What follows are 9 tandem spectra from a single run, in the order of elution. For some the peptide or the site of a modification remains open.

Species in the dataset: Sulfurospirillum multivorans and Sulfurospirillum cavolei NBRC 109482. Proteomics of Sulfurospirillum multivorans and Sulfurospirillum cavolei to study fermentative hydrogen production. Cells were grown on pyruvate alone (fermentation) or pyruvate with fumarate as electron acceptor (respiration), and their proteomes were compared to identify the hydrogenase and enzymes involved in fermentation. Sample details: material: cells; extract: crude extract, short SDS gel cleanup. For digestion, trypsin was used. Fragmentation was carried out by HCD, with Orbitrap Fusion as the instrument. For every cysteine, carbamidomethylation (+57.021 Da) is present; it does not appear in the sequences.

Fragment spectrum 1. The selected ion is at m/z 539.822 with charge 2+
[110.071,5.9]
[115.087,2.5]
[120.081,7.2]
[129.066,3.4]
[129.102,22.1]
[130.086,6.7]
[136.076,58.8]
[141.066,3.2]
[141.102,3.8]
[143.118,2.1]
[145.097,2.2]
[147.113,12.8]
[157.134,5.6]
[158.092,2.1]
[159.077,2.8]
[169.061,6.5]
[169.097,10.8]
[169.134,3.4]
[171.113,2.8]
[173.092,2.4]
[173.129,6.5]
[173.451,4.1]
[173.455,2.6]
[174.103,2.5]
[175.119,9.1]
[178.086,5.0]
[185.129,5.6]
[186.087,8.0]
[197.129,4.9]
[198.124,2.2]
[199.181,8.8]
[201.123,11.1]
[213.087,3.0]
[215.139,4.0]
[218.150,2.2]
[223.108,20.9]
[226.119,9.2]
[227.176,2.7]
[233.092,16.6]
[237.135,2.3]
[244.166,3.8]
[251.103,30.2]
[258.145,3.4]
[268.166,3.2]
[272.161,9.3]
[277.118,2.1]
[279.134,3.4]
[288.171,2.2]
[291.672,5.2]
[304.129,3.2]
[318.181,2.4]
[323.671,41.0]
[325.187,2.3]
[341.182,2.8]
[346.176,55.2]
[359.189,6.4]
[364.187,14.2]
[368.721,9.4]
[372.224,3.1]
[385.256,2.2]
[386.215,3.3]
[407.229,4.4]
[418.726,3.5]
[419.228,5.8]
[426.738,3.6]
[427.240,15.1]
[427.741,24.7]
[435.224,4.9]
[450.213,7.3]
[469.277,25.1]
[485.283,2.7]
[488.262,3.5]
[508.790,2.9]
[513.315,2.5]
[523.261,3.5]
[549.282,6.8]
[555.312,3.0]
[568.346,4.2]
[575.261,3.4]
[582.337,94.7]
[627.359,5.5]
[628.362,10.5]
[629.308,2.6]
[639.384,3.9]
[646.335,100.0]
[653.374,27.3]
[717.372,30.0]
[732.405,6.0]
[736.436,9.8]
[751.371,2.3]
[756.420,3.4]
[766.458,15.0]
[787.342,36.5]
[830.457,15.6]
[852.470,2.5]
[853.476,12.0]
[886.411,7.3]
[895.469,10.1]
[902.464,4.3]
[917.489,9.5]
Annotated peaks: 175.119 -> y1; 385.256 -> y3; 513.315 -> y5; 627.359 -> y6; 852.470 -> y8; 426.738 -> y8++; 227.176 -> b2; 158.092 -> y1-NH3; 199.181 -> a2
Putative peptide: LLPQNGAPIR
How sure: 40%
Other contenders: none close

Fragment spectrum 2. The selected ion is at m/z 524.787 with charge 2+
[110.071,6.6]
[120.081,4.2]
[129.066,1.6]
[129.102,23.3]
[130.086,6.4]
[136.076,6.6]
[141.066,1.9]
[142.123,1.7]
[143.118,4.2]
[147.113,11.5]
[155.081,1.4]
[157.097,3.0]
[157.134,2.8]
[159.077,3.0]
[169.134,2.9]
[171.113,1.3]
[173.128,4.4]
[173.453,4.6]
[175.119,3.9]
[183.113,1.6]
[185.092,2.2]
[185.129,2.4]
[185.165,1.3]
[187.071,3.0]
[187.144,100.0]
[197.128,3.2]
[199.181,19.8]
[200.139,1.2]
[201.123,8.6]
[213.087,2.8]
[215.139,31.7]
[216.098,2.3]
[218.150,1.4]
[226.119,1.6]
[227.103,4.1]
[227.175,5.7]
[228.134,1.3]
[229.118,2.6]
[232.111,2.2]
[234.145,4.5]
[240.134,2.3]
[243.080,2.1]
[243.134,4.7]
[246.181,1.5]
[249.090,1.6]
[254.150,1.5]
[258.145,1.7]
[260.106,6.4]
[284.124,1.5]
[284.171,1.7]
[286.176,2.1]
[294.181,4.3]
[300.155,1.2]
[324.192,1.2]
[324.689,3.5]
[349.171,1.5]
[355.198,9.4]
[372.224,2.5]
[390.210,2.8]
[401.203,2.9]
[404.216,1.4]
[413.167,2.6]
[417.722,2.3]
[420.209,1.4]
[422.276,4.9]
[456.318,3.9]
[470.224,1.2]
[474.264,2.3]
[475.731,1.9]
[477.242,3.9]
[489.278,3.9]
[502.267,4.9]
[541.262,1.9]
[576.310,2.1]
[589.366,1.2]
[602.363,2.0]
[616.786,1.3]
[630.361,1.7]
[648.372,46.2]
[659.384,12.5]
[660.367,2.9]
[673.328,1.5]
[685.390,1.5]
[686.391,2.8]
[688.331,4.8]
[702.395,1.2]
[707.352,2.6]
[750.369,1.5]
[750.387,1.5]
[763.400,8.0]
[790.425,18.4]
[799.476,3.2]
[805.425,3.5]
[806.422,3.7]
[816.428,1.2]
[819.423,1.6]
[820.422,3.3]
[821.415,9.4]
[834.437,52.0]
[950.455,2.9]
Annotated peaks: 147.113 -> y1; 294.181 -> y2; 834.437 -> y7; 417.722 -> y7++; 474.264 -> y8++; 215.139 -> b2; 129.102 -> y1-H2O; 130.086 -> y1-NH3; 816.428 -> y7-H2O; 197.128 -> b2-H2O; 187.144 -> a2; 120.081 -> F immonium
Putative peptide: TLEPSLNFK
How sure: 35%
Other contenders: none close

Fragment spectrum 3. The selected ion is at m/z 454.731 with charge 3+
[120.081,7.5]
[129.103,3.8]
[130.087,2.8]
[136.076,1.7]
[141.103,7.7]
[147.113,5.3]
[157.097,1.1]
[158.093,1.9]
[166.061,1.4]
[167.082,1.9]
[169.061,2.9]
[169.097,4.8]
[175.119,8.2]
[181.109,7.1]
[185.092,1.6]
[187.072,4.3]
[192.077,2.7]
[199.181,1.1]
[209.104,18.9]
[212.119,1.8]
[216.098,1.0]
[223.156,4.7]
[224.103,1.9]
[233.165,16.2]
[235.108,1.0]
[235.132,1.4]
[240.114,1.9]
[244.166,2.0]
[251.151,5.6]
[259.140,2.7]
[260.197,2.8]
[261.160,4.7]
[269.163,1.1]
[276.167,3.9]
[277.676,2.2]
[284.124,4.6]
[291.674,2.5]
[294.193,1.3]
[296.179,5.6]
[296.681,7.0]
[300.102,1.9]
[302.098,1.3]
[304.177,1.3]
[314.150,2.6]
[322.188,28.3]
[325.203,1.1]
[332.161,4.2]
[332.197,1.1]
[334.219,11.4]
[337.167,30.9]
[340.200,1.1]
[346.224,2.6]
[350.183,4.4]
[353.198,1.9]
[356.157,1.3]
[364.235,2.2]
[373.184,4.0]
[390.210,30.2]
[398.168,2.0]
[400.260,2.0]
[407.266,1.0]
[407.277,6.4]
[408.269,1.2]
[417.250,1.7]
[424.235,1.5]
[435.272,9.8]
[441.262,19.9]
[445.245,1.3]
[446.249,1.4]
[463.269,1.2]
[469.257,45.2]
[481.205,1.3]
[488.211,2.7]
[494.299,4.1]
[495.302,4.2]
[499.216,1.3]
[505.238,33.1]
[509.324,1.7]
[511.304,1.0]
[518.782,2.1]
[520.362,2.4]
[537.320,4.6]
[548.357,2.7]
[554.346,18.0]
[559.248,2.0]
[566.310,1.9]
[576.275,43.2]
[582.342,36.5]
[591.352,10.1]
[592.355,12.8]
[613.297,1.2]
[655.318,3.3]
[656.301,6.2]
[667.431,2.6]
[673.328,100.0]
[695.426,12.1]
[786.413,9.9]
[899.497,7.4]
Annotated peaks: nothing assigned
Putative peptide: unassigned

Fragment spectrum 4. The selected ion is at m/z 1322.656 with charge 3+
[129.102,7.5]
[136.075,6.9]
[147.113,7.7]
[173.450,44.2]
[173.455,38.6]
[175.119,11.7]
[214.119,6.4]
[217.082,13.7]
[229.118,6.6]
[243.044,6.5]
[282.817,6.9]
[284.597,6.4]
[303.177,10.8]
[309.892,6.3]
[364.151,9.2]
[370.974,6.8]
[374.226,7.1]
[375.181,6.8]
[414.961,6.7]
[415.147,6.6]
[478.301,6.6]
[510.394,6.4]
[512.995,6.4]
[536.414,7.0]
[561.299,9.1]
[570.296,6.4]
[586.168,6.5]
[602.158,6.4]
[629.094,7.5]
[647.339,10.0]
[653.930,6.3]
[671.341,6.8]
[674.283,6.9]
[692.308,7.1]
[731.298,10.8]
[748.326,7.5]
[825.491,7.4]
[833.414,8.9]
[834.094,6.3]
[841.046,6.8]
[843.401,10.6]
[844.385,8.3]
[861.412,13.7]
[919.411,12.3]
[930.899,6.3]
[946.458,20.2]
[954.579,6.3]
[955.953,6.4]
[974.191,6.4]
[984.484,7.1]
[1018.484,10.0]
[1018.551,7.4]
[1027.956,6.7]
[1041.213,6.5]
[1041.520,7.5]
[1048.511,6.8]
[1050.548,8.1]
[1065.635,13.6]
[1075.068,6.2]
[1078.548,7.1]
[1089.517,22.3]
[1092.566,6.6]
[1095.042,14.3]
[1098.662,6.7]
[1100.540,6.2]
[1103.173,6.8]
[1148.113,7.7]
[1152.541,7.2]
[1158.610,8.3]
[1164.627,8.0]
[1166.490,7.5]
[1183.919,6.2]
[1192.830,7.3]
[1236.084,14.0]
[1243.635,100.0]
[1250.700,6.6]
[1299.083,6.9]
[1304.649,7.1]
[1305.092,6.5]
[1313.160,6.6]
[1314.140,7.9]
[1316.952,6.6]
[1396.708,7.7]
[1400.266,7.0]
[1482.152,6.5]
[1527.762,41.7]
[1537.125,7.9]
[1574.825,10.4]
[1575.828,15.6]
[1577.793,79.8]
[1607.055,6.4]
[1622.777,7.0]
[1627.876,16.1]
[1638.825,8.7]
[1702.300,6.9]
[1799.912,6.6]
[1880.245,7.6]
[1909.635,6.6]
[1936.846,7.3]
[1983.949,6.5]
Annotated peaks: nothing assigned
Putative peptide: not identified

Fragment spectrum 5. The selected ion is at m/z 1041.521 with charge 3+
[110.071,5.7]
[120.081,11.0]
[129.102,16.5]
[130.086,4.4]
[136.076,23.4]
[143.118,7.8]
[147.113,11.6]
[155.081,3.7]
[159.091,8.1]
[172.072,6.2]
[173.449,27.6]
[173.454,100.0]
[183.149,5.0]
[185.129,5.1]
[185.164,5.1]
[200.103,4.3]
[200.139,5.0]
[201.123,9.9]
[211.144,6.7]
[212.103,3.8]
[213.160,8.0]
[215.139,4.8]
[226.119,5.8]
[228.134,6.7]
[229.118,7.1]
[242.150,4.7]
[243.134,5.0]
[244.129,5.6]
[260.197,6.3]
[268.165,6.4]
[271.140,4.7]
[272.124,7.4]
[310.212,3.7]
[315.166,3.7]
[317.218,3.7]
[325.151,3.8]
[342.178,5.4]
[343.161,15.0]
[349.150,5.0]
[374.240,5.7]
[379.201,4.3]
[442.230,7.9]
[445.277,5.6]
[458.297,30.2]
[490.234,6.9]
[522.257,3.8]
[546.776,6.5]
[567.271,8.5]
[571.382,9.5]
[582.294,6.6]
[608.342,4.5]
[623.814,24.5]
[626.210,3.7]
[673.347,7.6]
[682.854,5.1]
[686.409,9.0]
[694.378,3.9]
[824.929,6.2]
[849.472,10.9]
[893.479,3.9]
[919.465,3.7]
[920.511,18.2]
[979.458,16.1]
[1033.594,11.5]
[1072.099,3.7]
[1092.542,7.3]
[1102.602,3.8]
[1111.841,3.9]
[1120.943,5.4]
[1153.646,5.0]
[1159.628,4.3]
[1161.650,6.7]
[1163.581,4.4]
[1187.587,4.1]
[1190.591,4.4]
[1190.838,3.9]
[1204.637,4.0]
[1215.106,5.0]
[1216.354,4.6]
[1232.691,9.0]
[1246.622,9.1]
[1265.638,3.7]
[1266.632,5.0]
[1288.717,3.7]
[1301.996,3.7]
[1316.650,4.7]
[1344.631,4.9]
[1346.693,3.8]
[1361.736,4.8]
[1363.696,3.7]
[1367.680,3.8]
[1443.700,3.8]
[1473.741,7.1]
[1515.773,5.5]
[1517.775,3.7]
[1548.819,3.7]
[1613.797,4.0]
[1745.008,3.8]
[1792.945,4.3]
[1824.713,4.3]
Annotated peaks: nothing assigned
Putative peptide: none found

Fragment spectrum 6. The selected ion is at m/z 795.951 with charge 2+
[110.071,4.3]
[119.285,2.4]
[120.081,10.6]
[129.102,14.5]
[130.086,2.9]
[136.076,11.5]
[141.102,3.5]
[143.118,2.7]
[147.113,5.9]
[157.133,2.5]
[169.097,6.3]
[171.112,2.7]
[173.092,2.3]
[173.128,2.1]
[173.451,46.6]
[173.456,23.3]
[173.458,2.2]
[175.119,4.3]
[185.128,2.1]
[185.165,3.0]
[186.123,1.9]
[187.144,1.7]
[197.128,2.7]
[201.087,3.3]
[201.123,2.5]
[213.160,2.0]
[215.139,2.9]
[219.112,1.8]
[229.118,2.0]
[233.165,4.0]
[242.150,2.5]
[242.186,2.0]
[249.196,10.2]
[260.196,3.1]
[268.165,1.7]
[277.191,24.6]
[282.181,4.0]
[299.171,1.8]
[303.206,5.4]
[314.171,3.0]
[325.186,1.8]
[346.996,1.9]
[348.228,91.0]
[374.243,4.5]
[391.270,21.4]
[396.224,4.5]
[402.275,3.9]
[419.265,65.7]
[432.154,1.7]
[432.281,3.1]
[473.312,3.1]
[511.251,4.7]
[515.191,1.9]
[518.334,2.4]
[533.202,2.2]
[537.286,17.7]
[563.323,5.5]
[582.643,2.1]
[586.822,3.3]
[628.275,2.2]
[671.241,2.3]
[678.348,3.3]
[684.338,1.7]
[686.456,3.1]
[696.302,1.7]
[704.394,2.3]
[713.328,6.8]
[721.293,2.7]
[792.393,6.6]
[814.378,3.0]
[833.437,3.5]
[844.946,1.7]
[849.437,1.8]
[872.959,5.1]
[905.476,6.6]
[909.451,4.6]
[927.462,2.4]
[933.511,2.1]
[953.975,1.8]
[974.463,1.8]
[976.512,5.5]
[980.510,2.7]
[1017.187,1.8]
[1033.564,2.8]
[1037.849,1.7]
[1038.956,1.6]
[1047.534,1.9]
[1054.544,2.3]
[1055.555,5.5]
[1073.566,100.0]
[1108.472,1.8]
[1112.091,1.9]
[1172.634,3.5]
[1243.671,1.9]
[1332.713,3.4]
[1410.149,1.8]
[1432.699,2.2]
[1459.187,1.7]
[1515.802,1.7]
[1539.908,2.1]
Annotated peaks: nothing assigned
Putative peptide: not identified

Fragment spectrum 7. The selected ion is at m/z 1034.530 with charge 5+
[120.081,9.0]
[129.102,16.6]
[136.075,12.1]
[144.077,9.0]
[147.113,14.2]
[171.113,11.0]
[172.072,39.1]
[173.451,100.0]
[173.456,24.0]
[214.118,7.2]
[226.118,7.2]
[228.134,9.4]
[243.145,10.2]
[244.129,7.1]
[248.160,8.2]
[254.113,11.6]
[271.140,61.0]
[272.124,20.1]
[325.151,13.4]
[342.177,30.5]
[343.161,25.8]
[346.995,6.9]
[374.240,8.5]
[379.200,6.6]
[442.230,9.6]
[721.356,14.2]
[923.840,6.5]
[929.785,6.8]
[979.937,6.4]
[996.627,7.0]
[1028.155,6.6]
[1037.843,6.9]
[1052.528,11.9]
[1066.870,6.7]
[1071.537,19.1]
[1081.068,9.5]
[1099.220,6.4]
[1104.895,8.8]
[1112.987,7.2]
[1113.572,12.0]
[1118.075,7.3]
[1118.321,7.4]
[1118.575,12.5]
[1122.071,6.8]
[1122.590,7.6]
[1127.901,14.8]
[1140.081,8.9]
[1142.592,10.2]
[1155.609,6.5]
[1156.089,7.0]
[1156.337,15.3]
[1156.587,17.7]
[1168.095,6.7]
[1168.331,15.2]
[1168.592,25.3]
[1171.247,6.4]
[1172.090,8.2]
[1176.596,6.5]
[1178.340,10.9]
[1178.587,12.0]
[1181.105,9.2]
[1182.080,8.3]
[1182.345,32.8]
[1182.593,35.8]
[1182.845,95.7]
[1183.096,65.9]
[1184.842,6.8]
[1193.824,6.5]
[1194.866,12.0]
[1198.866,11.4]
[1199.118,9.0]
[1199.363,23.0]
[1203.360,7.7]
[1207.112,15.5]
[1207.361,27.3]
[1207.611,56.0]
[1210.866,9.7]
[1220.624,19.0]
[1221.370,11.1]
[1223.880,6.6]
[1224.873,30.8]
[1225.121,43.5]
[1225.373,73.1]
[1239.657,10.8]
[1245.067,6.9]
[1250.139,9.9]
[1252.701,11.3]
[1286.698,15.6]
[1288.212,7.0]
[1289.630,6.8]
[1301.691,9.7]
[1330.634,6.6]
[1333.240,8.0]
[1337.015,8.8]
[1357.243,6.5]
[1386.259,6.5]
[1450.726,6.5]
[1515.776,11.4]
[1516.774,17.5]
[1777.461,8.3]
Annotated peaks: nothing assigned
Putative peptide: unknown

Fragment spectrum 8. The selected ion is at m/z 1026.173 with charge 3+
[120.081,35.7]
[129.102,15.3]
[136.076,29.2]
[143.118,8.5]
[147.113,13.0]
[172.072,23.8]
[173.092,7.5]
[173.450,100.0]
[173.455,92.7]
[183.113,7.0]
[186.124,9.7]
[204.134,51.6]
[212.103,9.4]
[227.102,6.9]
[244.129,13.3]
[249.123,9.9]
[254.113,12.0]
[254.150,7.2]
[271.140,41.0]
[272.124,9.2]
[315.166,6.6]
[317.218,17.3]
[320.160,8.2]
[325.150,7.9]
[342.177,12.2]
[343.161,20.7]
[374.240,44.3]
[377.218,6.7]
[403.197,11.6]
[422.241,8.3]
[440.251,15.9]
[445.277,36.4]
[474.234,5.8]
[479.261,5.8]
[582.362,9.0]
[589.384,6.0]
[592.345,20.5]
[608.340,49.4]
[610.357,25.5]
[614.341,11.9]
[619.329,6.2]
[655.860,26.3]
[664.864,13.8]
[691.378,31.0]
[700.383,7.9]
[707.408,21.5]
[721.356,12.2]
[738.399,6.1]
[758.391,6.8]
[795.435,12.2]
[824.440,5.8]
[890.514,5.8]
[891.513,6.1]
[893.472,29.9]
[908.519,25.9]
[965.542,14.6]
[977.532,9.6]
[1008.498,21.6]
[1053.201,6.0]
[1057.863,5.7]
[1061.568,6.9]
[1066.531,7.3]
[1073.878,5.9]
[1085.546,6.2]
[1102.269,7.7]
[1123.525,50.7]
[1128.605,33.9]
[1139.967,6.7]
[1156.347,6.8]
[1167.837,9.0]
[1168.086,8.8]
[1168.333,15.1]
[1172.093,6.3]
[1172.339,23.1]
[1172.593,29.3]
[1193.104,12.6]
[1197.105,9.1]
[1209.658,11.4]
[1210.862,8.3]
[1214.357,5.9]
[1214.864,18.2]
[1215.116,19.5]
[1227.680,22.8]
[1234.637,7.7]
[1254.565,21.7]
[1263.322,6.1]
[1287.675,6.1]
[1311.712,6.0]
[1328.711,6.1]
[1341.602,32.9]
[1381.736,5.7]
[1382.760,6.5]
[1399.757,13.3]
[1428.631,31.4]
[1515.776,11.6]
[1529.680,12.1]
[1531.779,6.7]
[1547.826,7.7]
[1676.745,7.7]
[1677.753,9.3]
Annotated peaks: nothing assigned
Putative peptide: no peptide assigned
A peptide near this m/z would explain some peaks: ATGPLGLGQLGYVTAFTSSMDDGEVYAGLGK (3+, m/z 1025.84): 147.113 -> y1; 173.092 -> b2; 204.134 -> y2; 317.218 -> y3; 374.240 -> y4; 440.251 -> b5; 445.277 -> y5; 608.340 -> y6; 610.357 -> b7; 707.408 -> y7; 795.435 -> b9; 893.472 -> y9; 908.519 -> b10; 965.542 -> b11; 1008.498 -> y10; 1123.525 -> y11; 1128.605 -> b12; 1227.680 -> b13; 1254.565 -> y12; 1341.602 -> y13; 1399.757 -> b15; 1428.631 -> y14; 1529.680 -> y15; 1676.745 -> y16

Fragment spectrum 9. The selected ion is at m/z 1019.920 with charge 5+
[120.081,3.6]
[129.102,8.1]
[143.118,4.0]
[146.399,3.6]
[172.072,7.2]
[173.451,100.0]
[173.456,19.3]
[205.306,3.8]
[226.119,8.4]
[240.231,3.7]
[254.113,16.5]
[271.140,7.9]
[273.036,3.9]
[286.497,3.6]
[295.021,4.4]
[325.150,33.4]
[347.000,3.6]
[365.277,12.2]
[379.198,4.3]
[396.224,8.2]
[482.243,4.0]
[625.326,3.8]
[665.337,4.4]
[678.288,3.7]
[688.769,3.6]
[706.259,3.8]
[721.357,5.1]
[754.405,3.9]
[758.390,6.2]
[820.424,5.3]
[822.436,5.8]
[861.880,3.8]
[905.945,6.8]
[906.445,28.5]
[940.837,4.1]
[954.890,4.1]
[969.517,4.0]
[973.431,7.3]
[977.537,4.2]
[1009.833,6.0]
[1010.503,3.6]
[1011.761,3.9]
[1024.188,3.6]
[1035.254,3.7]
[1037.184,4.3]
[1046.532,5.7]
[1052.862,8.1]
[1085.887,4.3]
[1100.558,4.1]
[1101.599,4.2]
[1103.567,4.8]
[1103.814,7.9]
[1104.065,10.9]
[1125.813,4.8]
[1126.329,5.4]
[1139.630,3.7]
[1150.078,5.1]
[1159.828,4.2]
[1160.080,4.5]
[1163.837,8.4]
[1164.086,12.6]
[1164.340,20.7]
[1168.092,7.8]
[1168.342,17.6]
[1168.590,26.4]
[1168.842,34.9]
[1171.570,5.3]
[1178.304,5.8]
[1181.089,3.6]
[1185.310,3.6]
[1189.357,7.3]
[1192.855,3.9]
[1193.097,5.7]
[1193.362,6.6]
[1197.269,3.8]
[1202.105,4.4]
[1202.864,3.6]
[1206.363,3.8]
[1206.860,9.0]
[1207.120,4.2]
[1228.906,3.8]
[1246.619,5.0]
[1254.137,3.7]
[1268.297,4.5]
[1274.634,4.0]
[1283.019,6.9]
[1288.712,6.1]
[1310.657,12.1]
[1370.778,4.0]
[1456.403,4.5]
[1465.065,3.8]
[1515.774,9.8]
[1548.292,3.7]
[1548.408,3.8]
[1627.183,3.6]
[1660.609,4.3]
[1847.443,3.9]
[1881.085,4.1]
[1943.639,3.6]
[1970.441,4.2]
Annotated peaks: nothing assigned
Putative peptide: not identified